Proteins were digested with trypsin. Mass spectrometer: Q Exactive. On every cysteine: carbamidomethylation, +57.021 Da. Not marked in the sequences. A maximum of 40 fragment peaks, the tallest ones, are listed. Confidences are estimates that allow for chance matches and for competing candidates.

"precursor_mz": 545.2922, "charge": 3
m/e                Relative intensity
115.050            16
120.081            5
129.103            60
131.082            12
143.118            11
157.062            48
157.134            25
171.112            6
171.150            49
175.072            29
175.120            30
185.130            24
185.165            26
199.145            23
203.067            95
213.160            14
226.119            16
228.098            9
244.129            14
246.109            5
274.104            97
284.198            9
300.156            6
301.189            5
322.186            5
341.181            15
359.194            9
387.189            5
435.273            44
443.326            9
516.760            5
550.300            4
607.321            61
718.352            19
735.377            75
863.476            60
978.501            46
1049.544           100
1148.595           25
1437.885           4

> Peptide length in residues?
It has 15 residues.

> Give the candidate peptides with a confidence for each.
{"SDAIVVADKQGDLFR": "99%"}

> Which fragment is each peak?
y_1 (175.12), y_2 (322.19), y_3 (435.27), y_4 (550.30), y_5 (607.32), y_6 (735.38), y_7 (863.48), y_8 (978.50), y_9 (1049.54), b_2 (203.07), b_3 (274.10), b_4 (387.19), y_6-17 (718.35), y_9-17^2+ (516.76), a_2 (175.07), a_3 (246.11), a_4 (359.19), internal VA-28 (143.12), internal AI-28 (157.13), internal VA (171.11), internal VV-28 (171.15), internal AI (185.13), internal IV-28 (185.17), internal VV (199.15), internal IV (213.16), internal DK (244.13), internal AIV (284.20), internal DAI (300.16), immonium F (120.08)

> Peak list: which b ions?
b2, b3 and b4.